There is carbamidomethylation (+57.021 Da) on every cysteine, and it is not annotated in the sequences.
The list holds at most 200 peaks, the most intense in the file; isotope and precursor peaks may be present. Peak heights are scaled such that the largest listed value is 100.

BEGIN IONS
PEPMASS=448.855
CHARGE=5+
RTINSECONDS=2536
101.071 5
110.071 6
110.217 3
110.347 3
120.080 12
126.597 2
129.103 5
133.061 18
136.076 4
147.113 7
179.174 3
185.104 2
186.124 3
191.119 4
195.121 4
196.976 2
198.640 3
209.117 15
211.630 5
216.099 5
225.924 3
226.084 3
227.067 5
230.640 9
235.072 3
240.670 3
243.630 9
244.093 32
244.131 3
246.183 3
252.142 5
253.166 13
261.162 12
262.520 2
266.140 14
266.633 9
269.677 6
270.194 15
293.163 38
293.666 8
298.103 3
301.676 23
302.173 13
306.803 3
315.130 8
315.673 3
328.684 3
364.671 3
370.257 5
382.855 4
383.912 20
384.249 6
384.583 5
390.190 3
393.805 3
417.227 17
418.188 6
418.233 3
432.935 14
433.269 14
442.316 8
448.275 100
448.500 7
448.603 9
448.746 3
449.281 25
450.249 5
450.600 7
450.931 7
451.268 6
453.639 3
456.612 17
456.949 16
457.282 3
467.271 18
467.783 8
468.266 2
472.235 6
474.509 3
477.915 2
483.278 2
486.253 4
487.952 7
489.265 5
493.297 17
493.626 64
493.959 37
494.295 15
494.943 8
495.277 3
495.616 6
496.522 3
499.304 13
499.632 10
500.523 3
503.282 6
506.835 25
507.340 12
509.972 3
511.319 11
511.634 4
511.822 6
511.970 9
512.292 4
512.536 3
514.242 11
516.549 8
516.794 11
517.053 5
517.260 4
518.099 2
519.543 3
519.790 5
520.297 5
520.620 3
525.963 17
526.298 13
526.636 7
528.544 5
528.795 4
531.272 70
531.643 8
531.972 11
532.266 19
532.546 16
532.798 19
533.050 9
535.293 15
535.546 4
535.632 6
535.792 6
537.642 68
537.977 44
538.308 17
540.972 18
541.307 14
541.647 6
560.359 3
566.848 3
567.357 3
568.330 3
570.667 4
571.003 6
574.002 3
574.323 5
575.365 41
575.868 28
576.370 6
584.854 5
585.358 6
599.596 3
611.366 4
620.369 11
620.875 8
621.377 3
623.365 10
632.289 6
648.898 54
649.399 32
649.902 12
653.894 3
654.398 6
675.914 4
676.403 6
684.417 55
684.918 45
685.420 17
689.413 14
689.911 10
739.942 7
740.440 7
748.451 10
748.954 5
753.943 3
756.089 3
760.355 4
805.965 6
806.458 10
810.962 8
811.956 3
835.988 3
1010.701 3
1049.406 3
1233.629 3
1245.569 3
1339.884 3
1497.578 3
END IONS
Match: IRM(+15.99)NVDQAFHELVRVIRK
Confidence: firm
Modified residues: oxidation on M3 | Elemental formula: C98H166N32O26S | Protein: Ras-related protein R-Ras2 (RRAS2, P62070) | Species: Homo sapiens
Fragment annotation:
ion	m/z
b4	531.272
y13^3	537.642
y11^2	684.417
y10^2	648.898
y11^2 M+1	684.918
y13^3 M+1	537.977
y9^2	575.365
y10^2 M+1	649.399
int(DQ)	244.093
y9^2 M+1	575.868
y8^2	506.835
y9^3	383.912
b4-64	467.271
y13^3 M+2	538.308
y11^2 M+2	685.420
b3	417.227
y11^3	456.612
y11^3 M+1	456.949
b2	270.194
b3^2	209.117
b4^2	266.140
y10^3	432.935
y10^3 M+1	433.269
b2-17	253.166
y12^3	499.304
y8^2 M+1	507.340
y10^2 M+2	649.902
Imm-F	120.080
b4-17	514.242
y12^2	748.451
y7^2	442.316
int(DQA)	315.130
y1	147.113
y12-17^2	739.942
y12-17^2 M+1	740.440
y13^2	805.965
y14^3 M+1	571.003
y9^2 M+2	576.370
int(RM(+15.99)N)	418.188
Imm-H	110.071
y9^3 M+1	384.249
y12^2 M+1	748.954
Imm-Q	101.071
y9^3 M+2	384.583
int(DQ-28)	216.099
y1-18	129.103
y11-17^2	675.914
y14^3	570.667
y9-17^2	566.848
b3 M+1	418.233
y11^3 M+2	457.282
b6-17^2	364.671
b5^2	315.673
b2-18^2	126.597

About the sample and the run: The analysed material came from Homo sapiens. Protein digestion was performed with trypsin. Fragmentation was carried out by HCD.